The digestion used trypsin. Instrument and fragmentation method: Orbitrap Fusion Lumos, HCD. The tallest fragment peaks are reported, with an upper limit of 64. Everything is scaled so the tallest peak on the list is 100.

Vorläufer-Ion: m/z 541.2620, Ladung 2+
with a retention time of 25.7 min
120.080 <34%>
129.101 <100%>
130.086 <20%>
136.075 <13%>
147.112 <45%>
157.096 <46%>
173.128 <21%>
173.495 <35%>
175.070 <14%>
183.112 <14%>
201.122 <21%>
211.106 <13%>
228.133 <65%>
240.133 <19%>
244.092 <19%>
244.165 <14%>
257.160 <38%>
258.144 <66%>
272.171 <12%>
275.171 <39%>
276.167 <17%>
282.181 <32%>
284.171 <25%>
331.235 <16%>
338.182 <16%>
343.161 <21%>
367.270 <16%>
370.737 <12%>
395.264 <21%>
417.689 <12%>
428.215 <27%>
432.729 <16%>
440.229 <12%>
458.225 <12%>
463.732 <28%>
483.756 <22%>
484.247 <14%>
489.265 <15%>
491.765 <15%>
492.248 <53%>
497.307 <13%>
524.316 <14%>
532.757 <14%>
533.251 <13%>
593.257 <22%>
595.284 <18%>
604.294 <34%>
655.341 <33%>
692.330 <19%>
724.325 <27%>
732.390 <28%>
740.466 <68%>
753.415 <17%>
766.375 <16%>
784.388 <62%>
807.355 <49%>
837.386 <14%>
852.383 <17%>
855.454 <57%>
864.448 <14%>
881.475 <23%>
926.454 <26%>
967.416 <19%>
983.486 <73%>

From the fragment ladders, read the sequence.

The precursor m/z of 541.2620 at charge 2+ translates to a neutral mass of 1080.509 Da.

y ions: C-terminus first, starting mass water plus a proton (19.018):
y1 147.112: +128.094 = K
y2 275.171: +128.059 = Q
y4 489.265: +214.094 = a gap consistent with D + V
y5 604.294: +115.029 = D
y6 732.390: +128.096 = K
MH+ - last y ion: 349.13 = a gap consistent with W + Y

For the b series, read from the N-terminus and start from a proton (1.007):
b(n) 593.257: +592.250 = a gap (residues unknown)
b(n) 692.330: +99.073 = V
b(n) 807.355: +115.025 = D
Gap between the last b ion and the whole peptide (MH+, less water): 256.15 = a gap consistent with K + Q

Sequence with mass gaps: {349.13}KDVDQK.

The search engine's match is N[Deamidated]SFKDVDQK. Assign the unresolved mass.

N[Deamidated]SF accounts for the 349.13 gap (calc. 349.127).
Its calculated mass is 1080.509 Da, and the precursor gives 1080.509.

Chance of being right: 98%
Marked peaks: 120.08 = F immonium | 129.10 = y1-H2O | 130.09 = y1-NH3 | 147.11 = y1 | 175.07 = a2 | 257.16 = y2-H2O | 258.14 = y2-NH3 | 275.17 = y2 | 343.16 = VDQ internal | 440.23 = y7 2+ | 458.23 = KDVD internal | 483.76 = y8 2+ | 489.27 = y4 | 532.76 = precursor-NH3 2+ | 593.26 = b5 | 604.29 = y5 | 692.33 = b6 | 732.39 = y6 | 807.36 = b7